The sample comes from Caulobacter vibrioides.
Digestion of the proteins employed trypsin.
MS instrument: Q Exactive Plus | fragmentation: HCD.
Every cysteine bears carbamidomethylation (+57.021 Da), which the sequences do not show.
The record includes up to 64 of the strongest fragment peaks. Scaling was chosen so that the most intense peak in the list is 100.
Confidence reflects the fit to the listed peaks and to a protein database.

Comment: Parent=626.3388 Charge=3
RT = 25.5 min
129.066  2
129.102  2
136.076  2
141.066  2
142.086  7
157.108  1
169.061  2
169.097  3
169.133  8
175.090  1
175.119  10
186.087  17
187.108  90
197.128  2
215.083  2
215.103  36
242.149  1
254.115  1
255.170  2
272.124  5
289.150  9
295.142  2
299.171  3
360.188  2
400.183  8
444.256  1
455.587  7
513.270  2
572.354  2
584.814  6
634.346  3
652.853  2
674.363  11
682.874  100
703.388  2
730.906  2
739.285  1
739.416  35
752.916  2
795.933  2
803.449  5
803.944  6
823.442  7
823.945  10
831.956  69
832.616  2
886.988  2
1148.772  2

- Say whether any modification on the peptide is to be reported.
  No, none.

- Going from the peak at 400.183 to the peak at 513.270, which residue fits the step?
  Gap: 113.087 | Match: leucine or isoleucine (L/I) | Residue mass: 113.084

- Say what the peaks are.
  - 682.87: y11++
- 187.11: a2
- 831.96: y14++
- 215.10: b2
- 739.42: y12++
- 186.09: int GQ
- 674.36: y11-NH3++
- 823.95: y14-NH3++ 13C
- 175.12: y1
- 169.13: int PV-CO
- 400.18: b4
- 823.44: y14-NH3++
- 803.94: y13++ 13C
- 584.81: y9++
- 803.45: y13++
- 272.12: b3
- 299.17: int GQL
- 634.35: y10++
- 730.91: y12-NH3++
- 513.27: b5
- 572.35: y5
- 197.13: int PV
- 136.08: imm(Y)
- 444.26: y4
- 254.12: b3-H2O
- 242.15: int QL
- 157.11: y1-H2O

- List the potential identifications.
  DVGQLPVYYNRKPTAR, 99%

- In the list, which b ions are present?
  b2, b3, b4 and b5.